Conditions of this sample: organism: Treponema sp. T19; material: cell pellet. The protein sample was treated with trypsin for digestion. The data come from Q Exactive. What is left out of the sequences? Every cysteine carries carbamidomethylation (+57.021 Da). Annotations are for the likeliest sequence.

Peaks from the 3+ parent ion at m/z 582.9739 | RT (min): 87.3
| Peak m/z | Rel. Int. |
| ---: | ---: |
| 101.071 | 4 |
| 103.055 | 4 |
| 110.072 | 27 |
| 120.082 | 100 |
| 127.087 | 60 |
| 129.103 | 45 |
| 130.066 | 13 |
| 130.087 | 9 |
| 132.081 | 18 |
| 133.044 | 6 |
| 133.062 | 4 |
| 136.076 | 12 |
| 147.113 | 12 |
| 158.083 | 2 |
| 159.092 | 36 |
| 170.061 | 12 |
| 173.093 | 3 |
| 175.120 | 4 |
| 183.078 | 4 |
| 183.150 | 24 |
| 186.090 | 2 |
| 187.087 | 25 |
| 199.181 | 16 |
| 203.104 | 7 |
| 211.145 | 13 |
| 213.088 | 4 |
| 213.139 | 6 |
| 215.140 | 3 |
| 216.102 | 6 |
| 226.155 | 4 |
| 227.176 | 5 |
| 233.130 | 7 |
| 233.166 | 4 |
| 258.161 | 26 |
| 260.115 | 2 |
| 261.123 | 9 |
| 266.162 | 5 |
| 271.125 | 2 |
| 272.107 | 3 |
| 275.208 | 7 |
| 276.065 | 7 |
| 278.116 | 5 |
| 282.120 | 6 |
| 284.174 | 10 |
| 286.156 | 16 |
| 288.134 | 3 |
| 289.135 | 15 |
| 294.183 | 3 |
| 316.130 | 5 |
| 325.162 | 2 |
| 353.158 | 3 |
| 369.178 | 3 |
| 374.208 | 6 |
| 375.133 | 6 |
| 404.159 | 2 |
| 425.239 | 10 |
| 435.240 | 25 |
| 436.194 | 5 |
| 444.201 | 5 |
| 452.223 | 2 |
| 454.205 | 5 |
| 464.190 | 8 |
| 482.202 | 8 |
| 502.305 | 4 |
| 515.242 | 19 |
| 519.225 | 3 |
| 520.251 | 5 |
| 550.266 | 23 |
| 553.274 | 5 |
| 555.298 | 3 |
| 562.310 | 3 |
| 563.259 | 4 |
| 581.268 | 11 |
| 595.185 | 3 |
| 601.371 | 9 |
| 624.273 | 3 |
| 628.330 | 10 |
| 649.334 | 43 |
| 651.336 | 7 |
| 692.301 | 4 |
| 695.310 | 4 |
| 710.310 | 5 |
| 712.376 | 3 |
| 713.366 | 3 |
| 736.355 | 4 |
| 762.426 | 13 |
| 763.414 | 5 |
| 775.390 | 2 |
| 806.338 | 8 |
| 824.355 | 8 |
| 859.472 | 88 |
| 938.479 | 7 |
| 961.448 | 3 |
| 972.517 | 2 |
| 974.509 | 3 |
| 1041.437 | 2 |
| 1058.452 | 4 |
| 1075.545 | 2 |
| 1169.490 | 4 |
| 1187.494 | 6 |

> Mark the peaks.
y1 147.113, y2 284.174, y3 444.201, y4 515.242, y5 628.330, y6 775.390, y8 961.448, b2 226.155, b4 502.305, b5 601.371, b9 972.517, y1-H2O 129.103, y1-NH3 130.087, y2-H2O 266.162, int(PYL) 374.208, immonium Q 101.071, immonium H 110.072, immonium F 120.082, immonium C(cam) 133.044, immonium Y 136.076

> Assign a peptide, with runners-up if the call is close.
1. KPYLVGQADFIACHK: very high
Another precursor seems to contribute: VWEASGHVENFTDPLVDCKK/4 at m/z 583.53, with y2 275.208, b2 286.156, y3 435.240, y4 550.266, y5 649.334, y7 859.472, y9 1075.545